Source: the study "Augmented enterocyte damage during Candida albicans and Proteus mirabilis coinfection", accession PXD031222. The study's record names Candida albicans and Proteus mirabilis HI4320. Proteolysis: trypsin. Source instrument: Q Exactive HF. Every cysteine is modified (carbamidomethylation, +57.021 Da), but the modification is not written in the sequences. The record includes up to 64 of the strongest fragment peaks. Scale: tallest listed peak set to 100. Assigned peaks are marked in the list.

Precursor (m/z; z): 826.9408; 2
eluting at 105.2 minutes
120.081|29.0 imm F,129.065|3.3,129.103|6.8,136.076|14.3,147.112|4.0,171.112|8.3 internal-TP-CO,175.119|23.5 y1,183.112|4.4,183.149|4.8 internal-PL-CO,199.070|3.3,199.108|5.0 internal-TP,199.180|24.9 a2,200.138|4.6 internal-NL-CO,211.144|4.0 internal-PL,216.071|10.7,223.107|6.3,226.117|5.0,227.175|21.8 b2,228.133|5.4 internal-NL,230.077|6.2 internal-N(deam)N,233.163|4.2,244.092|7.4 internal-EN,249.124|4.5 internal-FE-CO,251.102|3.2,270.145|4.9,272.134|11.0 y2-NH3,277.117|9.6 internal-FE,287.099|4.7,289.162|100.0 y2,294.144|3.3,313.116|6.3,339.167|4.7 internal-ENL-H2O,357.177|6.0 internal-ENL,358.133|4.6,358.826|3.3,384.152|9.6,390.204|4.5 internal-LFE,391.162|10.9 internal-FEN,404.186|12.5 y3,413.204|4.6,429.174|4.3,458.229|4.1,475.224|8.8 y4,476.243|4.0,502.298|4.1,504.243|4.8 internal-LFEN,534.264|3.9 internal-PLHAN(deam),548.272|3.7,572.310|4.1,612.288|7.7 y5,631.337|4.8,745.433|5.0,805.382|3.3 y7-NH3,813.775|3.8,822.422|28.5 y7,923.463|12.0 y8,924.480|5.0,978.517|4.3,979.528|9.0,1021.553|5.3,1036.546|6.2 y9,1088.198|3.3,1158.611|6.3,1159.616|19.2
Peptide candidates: {"ILFENLTPLHAN(deam)NR": "98%"}
Chemical formula: C74H117N21O22
Explained intensity: 66%
From protein: Transcription termination factor Rho (rho, B4F1V5)
Organism: Proteus mirabilis